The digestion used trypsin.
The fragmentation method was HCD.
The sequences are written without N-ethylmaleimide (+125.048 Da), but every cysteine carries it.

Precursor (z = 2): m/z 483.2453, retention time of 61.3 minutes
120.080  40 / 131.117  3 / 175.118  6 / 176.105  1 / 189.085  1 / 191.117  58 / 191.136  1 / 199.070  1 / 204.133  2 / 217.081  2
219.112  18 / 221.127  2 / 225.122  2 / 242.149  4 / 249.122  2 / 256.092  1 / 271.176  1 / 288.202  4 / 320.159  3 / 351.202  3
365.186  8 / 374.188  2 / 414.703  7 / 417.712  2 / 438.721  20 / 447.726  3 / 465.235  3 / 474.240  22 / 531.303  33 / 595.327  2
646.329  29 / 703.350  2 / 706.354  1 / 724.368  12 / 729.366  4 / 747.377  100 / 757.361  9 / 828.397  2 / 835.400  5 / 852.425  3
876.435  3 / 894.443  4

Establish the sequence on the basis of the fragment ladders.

The neutral mass is 964.476 Da for the 2+ precursor at m/z 483.2453.

Stepping through the y ions from the C-terminus, beginning from water plus a proton (19.018):
y1 175.118: +156.100 = R
y2 288.202: +113.084 = L/I
y4 531.303: +243.101 = tentatively D + Q, or E + N, or G + W, order unknown
y5 646.329: +115.026 = D
y6 747.377: +101.048 = T
y7 894.443: +147.066 = F
Gap from the last y ion to MH+: 71.04 = A

The b series goes from the N-terminus, and its starting value is a proton (1.007):
b2 219.112: +218.105 = tentatively A + F, order unknown
b3 320.159: +101.047 = T

Putting the steps together: AFTD<243.101>LR. This is not a full sequence. L is written for L/I.

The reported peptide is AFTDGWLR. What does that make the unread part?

243.101 = GW (calculated 243.101)
The peptide's calculated mass is 964.477 Da.

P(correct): 99%
Peak labels:
ion	m/z
y1	175.118
y2	288.202
y4	531.303
y5	646.329
y6	747.377
y6++	374.188
y7	894.443
y7++	447.726
b2	219.112
b3	320.159
y2-NH3	271.176
y6-H2O	729.366
y6-H2O++	365.186
y7-H2O	876.435
y7-H2O++	438.721
a2	191.117
prec-H2O++	474.240
internal TD-CO	189.085
internal TD-H2O	199.070
internal TD	217.081
internal FT-CO	221.127
internal FT	249.122
immonium F	120.080